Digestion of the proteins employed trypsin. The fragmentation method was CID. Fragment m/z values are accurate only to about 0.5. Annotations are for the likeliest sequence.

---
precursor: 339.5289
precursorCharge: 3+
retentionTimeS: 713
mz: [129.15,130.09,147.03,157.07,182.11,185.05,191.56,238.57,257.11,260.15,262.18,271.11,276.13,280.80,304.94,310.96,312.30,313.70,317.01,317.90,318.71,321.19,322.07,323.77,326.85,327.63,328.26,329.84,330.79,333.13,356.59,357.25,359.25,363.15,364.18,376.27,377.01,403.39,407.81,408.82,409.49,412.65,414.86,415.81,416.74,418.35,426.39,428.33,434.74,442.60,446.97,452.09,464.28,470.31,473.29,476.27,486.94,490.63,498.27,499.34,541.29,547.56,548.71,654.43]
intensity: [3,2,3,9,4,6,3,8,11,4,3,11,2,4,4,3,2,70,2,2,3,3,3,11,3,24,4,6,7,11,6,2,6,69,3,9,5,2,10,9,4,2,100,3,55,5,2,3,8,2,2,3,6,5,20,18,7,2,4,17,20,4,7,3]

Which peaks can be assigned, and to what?
147.03 y1
157.07 a2
185.05 b2
271.11 b5^2
276.13 y2
327.63 b6^2
363.15 y3
364.18 y3 isotope
407.81 y7-H2O^2
416.74 y7^2
470.31 b4
473.29 y8^2
476.27 y4
541.29 b5
654.43 b6

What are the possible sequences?
ALREAISEK, probability 99%

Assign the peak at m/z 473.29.
At m/z 473.29 the ion is y8^2, which denotes the last 8 residues (LREAISEK), charge 2+.

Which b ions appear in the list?
b2, b4, b5 and b6.